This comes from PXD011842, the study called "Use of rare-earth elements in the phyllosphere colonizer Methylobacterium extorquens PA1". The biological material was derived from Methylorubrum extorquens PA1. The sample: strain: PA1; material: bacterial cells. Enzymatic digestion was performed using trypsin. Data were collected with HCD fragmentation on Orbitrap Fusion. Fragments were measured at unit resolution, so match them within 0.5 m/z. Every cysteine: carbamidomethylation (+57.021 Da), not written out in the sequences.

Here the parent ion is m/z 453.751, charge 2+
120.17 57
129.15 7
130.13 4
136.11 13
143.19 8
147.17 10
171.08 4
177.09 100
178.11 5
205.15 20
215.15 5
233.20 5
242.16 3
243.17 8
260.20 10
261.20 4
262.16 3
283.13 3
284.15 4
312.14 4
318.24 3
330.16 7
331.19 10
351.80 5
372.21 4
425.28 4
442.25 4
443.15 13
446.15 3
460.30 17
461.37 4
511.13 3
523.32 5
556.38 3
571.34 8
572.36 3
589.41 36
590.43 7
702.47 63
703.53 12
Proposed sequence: GFLEEALK
Chance of being right: 99%
Modifications: none | Monoisotopic mass: 905.4858 Da | Explained intensity: 79% | Cleavages seen: 7 of 7 | Measured neutral mass: 905.487 Da
Peaks accounted for:
| m/z | ion |
|---|---|
| 177.09 | a2 |
| 702.47 | y6 |
| 120.17 | imm F |
| 589.41 | y5 |
| 205.15 | b2 |
| 460.30 | y4 |
| 703.53 | y6 13C |
| 147.17 | y1 |
| 260.20 | y2 |
| 331.19 | y3 |
| 243.17 | y2-NH3 |
| 571.34 | y5-H2O |
| 129.15 | y1-H2O |
| 590.43 | y5 13C |
| 351.80 | y6^2 |
| 461.37 | y4 13C |
| 425.28 | y7^2 |
| 442.25 | y4-H2O |
| 242.16 | y2-H2O |
| 318.24 | b3 |